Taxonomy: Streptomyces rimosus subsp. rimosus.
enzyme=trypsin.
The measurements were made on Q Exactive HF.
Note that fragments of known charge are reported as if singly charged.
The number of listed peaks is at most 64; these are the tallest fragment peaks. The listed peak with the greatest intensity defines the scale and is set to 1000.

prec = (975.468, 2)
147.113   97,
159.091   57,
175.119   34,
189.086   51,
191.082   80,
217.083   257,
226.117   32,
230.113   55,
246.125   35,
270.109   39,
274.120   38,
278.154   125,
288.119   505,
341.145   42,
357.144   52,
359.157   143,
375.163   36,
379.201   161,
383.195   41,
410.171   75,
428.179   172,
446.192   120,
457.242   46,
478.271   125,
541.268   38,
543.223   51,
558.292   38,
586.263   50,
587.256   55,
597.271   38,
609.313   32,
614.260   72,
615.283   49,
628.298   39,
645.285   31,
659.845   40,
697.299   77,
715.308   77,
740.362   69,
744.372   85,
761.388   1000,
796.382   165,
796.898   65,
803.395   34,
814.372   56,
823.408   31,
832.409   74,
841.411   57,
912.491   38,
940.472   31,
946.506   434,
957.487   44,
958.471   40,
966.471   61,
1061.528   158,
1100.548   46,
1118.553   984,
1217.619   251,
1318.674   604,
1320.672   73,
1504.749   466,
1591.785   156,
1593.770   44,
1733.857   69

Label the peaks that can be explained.
761.388 y_7 | 1118.553 y_11 | 1318.674 y_13 | 288.119 b_3 | 1504.749 y_14 | 946.506 y_9 | 217.083 b_2 | 1217.619 y_12 | 428.179 b_5-18 | 379.201 y_3 | 1061.528 y_10 | 1591.785 y_15 | 359.157 b_4 | 478.271 y_4 | 278.154 y_2 | 446.192 b_5 | 147.113 y_1 | 715.308 b_7-18 | 614.260 b_6-18 | 1733.857 y_17 | 966.471 precursor-18^2 | 159.091 immonium W | 814.372 b_8-18 | 230.113 internal AAS | 189.086 a_2 | 615.283 internal PGEVTM | 1100.548 y_11-18 | 341.145 b_4-18 | 383.195 internal PGEV | 659.845 y_13^2 | 270.109 b_3-18 | 274.120 internal SW | 246.125 internal SW-28 | 609.313 y_12^2 | 823.408 y_16-17^2

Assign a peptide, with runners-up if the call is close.
SEAASWTVGDGKPGEVTMK
Certainty: 99%
Also possible: none close

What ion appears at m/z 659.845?
Ion y_13^2 is the peak at m/z 659.845: the last 13 residues (TVGDGKPGEVTMK), charge 2+.

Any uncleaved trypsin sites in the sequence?
Zero missed sites.

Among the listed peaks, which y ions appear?
y1, y2, y3, y4, y7, y9, y10, y11, y12, y13, y14, y15 and y17.